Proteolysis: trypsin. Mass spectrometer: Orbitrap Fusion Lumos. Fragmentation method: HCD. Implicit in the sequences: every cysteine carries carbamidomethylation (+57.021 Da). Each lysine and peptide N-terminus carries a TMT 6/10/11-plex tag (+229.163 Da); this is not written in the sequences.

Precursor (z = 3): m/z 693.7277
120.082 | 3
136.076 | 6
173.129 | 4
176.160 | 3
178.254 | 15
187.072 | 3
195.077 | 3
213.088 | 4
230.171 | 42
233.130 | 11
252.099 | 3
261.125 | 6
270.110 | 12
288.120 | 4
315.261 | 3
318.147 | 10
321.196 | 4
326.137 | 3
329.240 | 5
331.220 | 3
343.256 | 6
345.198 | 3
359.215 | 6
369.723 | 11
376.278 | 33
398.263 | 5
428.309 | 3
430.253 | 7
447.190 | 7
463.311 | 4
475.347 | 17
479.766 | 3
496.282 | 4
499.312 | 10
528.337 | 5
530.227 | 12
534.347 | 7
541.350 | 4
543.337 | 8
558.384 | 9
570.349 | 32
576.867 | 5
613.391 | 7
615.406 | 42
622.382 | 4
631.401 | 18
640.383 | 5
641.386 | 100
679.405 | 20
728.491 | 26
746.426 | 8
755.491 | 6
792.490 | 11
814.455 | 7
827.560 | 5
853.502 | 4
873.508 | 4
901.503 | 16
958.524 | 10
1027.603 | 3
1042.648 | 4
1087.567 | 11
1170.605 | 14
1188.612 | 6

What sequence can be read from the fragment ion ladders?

Precursor at m/z 693.7277 and 3+, hence neutral mass 2078.161 Da.

Stepping through the y ions from the C-terminus, beginning from water plus a proton (19.018):
y1 376.278: +357.260 = K(+229.16)
y2 475.347: +99.069 = V
y3 622.382: +147.035 = M(+15.99)
y4 679.405: +57.023 = G
y5 792.490: +113.085 = L/I
From the last y ion to the whole peptide (MH+): 1286.68 = a gap that this step does not resolve

b ladder (N-terminus first), start = proton (1.007):
b2 398.263: +397.256 = a gap (could be A + P, after taking off the terminal +229.16, in either order)
b3 499.312: +101.049 = T
b4 570.349: +71.037 = A
b5 641.386: +71.037 = A
b7 901.503: +260.117 = a gap (could be L/I + M(+15.99), or P + Y, in either order)
b8 958.524: +57.021 = G
b9 1087.567: +129.043 = E
b10 1188.612: +101.045 = T

The complement of y 792.490 lies 99.07 from b 1188.612: V

Sequence with mass gaps: [397.256 Da]TAA[260.117 Da]GETVLGM[+15.9949]VK. Mass does not tell L from I, so L stands for either.

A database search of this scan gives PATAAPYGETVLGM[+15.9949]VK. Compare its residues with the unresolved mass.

[+229.1629]-PA weighs 397.253, for the gap of 397.256.
PY weighs 260.116, for the gap of 260.117.
The whole peptide comes to 2078.149 Da, against 2078.161 measured.

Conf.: 0.99
Peak annotations:
- 376.278: y1
- 475.347: y2
- 622.382: y3
- 679.405: y4
- 792.490: y5
- 398.263: b2
- 499.312: b3
- 570.349: b4
- 641.386: b5
- 901.503: b7
- 958.524: b8
- 1087.567: b9
- 1188.612: b10
- 558.384: y3-CH4SO
- 615.406: y4-CH4SO
- 728.491: y5-CH4SO
- 827.560: y6-CH4SO
- 1170.605: b10-H2O
- 613.391: a5
- 873.508: a7
- 187.072: int GE
- 233.130: int PY-CO
- 261.125: int PY
- 270.110: int GET-H2O
- 288.120: int GET
- 318.147: int PYG
- 447.190: int PYGE
- 136.076: imm. Y
- 230.171: whole tag